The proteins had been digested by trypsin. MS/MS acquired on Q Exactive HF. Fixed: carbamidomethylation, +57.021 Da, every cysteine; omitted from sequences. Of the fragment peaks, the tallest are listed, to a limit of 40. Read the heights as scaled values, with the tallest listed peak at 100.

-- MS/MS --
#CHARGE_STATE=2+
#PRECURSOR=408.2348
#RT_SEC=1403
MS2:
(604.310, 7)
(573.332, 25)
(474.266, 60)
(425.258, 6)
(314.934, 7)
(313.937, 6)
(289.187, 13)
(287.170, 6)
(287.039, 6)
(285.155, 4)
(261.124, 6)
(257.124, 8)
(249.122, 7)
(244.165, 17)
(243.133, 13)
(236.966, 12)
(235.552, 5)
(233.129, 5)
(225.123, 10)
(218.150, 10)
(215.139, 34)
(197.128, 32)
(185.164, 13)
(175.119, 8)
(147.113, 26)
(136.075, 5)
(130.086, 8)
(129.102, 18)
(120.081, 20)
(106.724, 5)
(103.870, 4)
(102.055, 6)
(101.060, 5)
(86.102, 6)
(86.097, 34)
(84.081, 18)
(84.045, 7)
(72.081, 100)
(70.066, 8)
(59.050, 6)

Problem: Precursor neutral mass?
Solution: Result 814.455 Da; calc: (m/z − 1.00728) × 2.

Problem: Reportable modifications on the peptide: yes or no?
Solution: The answer is no.

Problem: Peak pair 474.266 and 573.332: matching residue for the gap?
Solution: Spacing 99.066 -> valine (V), residue mass 99.068.

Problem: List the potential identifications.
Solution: ELVGQAAK - 0.99

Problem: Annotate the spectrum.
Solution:
y1 147.113
y2 218.150
y3 289.187
y5 474.266
y6 573.332
y6^2 287.170
b2 243.133
y1-18 129.102
y1-17 130.086
b2-18 225.123
a1 102.055
a2 215.139
internal GQA 257.124
internal VGQ 285.155
Imm-V 72.081
Imm-E-18 84.045
Imm-K-17 84.081
Imm-L/I 86.097